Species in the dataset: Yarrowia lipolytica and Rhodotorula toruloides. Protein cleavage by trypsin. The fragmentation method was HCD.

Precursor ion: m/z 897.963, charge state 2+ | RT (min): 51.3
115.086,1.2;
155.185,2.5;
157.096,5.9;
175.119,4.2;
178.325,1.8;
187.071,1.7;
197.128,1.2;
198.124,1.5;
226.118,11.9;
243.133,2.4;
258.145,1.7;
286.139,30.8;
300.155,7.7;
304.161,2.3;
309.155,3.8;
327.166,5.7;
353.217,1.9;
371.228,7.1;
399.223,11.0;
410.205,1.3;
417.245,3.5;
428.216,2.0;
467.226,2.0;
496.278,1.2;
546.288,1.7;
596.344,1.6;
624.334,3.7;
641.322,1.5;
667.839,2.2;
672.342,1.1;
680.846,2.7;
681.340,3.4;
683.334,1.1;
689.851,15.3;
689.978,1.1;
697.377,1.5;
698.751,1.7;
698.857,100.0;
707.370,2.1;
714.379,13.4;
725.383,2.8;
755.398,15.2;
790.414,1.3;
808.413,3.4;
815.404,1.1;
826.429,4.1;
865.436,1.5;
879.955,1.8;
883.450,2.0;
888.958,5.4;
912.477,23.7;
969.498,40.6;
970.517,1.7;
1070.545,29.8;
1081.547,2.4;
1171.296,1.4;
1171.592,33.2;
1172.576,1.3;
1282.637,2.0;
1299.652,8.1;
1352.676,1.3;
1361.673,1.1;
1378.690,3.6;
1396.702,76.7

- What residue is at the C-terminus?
  R, that is, arginine.

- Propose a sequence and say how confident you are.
  VGELPQTTGPTPAEIER
P(correct): 0.99

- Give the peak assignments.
  175.119 -> y1+, 304.161 -> y2+, 417.245 -> y3+, 546.288 -> y4+, 714.379 -> y6+, 912.477 -> y8+, 969.498 -> y9+, 1070.545 -> y10+, 1171.592 -> y11+, 1299.652 -> y12+, 1396.702 -> y13+, 698.857 -> y13++, 755.398 -> y14++, 157.096 -> b2+, 286.139 -> b3+, 399.223 -> b4+, 496.278 -> b5+, 624.334 -> b6+, 725.383 -> b7+, 826.429 -> b8+, 883.450 -> b9+, 1081.547 -> b11+, 1378.690 -> b14+, 641.322 -> y12-H2O++, 689.851 -> y13-H2O++, 707.370 -> b7-H2O+, 808.413 -> b8-H2O+, 865.436 -> b9-H2O+, 258.145 -> a3+, 371.228 -> a4+, 596.344 -> a6+, 888.958 -> precursor-H2O++, 187.071 -> internal GE, 198.124 -> internal PQ-CO, 226.118 -> internal PQ, 243.133 -> internal EL, 300.155 -> internal GEL, 309.155 -> internal PQT-H2O, 327.166 -> internal PQT, 428.216 -> internal PQTT

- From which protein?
  Vacuolar sorting protein VPS24 (Rt10032_c03g1499, A0A511KAW8, Rhodotorula toruloides), residues 188 to 204; it is shared, with other genes numbering 2.

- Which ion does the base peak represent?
  Peak at m/z 698.857, assigned y13++: the last 13 residues (PQTTGPTPAEIER), charge 2+.